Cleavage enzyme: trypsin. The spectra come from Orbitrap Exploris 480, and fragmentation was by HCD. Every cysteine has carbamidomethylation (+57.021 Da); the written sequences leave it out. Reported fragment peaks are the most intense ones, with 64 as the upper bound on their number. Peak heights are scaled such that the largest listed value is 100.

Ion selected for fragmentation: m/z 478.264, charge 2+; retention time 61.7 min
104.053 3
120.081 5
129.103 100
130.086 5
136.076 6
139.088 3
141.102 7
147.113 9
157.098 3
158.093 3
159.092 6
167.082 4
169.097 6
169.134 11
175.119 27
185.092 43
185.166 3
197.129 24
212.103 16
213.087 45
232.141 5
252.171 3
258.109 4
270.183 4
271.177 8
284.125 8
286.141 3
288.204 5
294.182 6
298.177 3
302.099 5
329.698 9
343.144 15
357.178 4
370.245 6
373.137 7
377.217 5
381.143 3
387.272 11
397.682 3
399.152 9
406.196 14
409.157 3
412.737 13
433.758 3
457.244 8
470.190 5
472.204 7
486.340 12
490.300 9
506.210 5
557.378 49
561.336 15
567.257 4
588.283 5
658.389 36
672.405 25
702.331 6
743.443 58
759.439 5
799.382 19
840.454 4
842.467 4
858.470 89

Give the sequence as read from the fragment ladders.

The 2+ precursor at m/z 478.264 corresponds to a neutral mass of 954.513 Da.

y ions: C-terminus first, starting mass water plus a proton (19.018):
y1 175.119: +156.101 = R
y2 288.204: +113.085 = L/I
y3 387.272: +99.068 = V
y4 486.340: +99.068 = V
y5 557.378: +71.038 = A
y6 672.405: +115.027 = D
y7 743.443: +71.038 = A
y8 858.470: +115.027 = D
Between the last y ion and the whole peptide (MH+): 97.05 = P

b ions in order from the N-terminus, measured from a proton (1.007):
b2 213.087: +212.080 = a gap consistent with D + P
b3 284.125: +71.038 = A
b4 399.152: +115.027 = D
b5 470.190: +71.038 = A

The matched sequence, PDADAVVIR, has a theoretical mass of 954.513 Da. The masses do not tell L from I, so that choice is not read from the ladders.

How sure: firm
Annotated peaks:
ion	m/z
y1-NH3	158.093
y1	175.119
a2	185.092
b2	213.087
int. ADA	258.109
int. AVV	270.183
y2-NH3	271.177
b3	284.125
int. DAV	286.141
y2	288.204
int. DAD	302.099
int. ADAV	357.178
y3-NH3	370.245
int. DADA	373.137
b4-H2O	381.143
y3	387.272
b4	399.152
b5	470.190
y4	486.340
y5	557.378
y6	672.405
y7	743.443
y8-H2O	840.454
y8	858.470